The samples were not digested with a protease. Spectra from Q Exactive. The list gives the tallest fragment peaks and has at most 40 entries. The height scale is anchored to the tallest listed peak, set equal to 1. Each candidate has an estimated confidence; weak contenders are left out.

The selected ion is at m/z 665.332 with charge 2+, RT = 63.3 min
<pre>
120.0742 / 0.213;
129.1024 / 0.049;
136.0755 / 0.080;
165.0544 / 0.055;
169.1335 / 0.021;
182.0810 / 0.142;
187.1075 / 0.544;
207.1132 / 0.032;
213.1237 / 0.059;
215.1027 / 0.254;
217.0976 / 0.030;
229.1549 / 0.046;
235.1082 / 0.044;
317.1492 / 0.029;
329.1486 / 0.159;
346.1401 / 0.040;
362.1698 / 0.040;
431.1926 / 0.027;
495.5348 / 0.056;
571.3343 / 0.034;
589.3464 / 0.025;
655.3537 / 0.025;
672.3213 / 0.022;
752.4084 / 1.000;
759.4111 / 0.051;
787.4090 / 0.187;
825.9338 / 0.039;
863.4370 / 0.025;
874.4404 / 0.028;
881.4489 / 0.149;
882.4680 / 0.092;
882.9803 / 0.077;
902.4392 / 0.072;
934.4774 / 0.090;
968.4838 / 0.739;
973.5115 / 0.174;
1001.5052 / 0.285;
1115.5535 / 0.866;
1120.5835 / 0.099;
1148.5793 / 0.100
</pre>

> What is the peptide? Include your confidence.
1. DVFSEPRAVFY 99%

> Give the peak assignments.
y1+: 182.08
y2+: 329.15
y5+: 655.35
y6+: 752.41
y7+: 881.45
y8+: 968.48
y9+: 1115.55
b2+: 215.10
b3+: 362.17
b8+: 902.44
b9+: 1001.51
b10+: 1148.58
y7-H2O+: 863.44
b4-H2O+: 431.19
a2+: 187.11
a8+: 874.44
a9+: 973.51
a10+: 1120.58
int(FS-CO): 207.11
int(FS-H2O): 217.10
int(FS): 235.11
int(PRAVF): 571.33
imm(Y): 136.08

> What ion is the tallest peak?
For m/z 752.4084, the assignment is y6+: the last 6 residues (PRAVFY), charge 1+.

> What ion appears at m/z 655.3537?
m/z 655.3537 represents y5+, namely the last 5 residues (RAVFY), charge 1+.